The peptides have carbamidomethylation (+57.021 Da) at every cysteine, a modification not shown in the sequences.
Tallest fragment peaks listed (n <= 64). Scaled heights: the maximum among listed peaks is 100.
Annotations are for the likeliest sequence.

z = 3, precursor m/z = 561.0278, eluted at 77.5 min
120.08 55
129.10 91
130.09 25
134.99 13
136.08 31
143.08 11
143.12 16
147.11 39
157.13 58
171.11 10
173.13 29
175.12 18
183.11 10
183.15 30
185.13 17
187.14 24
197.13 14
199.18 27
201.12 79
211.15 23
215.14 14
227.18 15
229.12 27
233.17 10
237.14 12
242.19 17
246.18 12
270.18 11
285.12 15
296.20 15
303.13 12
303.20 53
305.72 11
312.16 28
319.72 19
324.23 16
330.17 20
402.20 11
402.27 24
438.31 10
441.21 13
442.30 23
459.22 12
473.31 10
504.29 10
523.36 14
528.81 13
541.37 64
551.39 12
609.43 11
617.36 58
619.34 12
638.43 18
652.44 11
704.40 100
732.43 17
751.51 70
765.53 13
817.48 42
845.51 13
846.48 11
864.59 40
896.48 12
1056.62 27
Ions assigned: y1 (147.11), y2 (246.18), y3 (303.20), y4 (402.27), y5 (473.31), y7 (617.36), y8 (704.40), y9 (817.48), b2 (201.12), b4 (442.30), b5 (541.37), b6 (638.43), b6^2+ (319.72), b7 (751.51), b8 (864.59), y1-18 (129.10), y1-17 (130.09), b2-18 (183.11), b3-18 (296.20), b5-18 (523.36), a2 (173.13), int. AV-28 (143.12), int. AV (171.11), int. PI-28 (183.15), int. TL-28 (187.14), int. VP (197.13), int. II-28 (199.18), int. PI (211.15), int. TL (215.14), int. II (227.18), int. LK (242.19), int. SGSA (303.13), int. PII (324.23), int. LKVP (438.31)
Candidates, best first:
1) VTLKVPIILSGSAVGVK (near certain, 99%)
Monoisotopic mass: 1680.0549 Da
Error: +3.9 ppm
Matched intensity: 66%
Bond coverage: 13 of 16
From protein: Large ribosomal subunit protein bL25 (RplY, Q1Q7H1)
Position in protein: 99-115
Taxon: Kuenenia stuttgartiensis

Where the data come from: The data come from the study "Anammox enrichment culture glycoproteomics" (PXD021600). Organisms in this study: Candidatus Kuenenia stuttgartensis and Candidatus Brocadia sapporoensis. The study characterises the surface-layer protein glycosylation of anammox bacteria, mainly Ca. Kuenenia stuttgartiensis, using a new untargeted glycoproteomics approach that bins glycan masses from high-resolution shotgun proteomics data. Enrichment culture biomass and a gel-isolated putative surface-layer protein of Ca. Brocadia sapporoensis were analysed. Conditions of this sample: material: enrichment culture biomass. The protein sample was treated with trypsin for digestion. Run on Q Exactive, fragmented with HCD.